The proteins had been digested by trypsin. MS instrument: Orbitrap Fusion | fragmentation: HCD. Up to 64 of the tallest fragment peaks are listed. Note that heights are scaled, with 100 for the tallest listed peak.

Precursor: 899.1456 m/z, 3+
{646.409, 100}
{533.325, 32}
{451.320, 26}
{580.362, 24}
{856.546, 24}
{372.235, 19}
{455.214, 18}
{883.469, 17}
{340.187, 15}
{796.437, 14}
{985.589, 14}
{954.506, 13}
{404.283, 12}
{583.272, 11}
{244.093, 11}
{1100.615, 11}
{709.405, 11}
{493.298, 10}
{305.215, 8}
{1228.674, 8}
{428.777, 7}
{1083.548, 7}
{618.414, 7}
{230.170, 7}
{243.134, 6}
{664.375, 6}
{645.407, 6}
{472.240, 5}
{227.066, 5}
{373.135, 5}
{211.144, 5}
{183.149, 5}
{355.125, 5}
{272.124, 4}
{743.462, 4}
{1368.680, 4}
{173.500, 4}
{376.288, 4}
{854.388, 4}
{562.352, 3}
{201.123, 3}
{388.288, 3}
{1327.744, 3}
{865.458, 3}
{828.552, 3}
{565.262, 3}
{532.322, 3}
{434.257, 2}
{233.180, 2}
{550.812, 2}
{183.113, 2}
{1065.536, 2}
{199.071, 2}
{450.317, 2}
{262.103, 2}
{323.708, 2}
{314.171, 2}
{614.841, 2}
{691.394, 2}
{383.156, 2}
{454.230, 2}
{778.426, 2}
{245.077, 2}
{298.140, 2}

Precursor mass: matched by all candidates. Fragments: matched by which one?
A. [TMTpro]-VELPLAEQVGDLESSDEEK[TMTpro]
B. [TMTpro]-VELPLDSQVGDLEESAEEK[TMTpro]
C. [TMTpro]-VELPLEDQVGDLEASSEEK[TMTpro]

C ([TMTpro]-VELPLEDQVGDLEASSEEK[TMTpro]). Ion types: b and y; matched: 8 for A, 8 for B and 17 for C.

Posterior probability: 0.99
Fragment assignments:
int(LP-CO): 183.149
int(LP): 211.144
int(ED-H2O): 227.066
int(EL): 243.134
int(DQ): 244.093
int(ED): 245.077
int(VGD): 272.124
whole tag: 305.215
int(LEA): 314.171
int(ELP): 340.187
int(EDQ-H2O): 355.125
int(EDQ): 373.135
a1+: 376.288
b1+: 404.283
y1+: 451.320
int(PLED): 455.214
b2+: 533.325
y2-H2O+: 562.352
y2+: 580.362
int(PLEDQ): 583.272
a3+: 618.414
b3+: 646.409
y3-H2O+: 691.394
y3+: 709.405
b4+: 743.462
y4-H2O+: 778.426
y4+: 796.437
a5+: 828.552
b5+: 856.546
y5-H2O+: 865.458
y5+: 883.469
y6+: 954.506
b6+: 985.589
y7-H2O+: 1065.536
y7+: 1083.548
b7+: 1100.615
b8+: 1228.674
b9+: 1327.744
y10+: 1368.680